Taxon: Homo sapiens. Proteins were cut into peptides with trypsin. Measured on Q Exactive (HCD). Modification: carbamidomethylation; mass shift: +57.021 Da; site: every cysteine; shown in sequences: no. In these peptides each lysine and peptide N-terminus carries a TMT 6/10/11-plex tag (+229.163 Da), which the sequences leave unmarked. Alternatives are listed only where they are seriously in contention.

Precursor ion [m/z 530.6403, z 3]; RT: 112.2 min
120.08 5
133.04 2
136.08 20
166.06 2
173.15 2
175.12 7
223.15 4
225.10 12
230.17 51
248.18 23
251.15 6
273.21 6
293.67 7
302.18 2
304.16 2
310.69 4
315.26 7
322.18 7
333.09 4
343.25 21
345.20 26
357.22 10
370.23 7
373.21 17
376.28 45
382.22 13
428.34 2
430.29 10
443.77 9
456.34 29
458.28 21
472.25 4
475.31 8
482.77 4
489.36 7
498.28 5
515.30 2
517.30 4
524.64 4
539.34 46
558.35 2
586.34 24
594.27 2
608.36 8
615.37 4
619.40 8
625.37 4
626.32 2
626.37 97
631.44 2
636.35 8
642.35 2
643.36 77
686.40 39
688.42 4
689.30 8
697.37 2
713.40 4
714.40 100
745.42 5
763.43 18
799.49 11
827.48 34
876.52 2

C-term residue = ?
Lysine, written K.

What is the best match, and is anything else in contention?
- DIQGALHSYK | 0.99

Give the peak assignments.
- Y immonium, 136.08
- internal LH-CO, 223.15
- internal HS, 225.10
- whole tag, 230.17
- internal LH, 251.15
- b1, 345.20
- y4-H2O 2+, 373.21
- y1, 376.28
- y4 2+, 382.22
- a2, 430.29
- b2, 458.28
- b7 2+, 482.77
- p-H2O 3+, 524.64
- y2, 539.34
- a3, 558.35
- b3, 586.34
- y3-H2O, 608.36
- a4, 615.37
- y3, 626.37
- b4, 643.36
- a5, 686.40
- b5-NH3, 697.37
- b5, 714.40
- y4-H2O, 745.42
- y4, 763.43
- a6, 799.49
- b6, 827.48
- y5, 876.52

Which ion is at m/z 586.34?
The identity of the m/z 586.34 peak is b3: the first 3 residues (DIQ), charge 1+.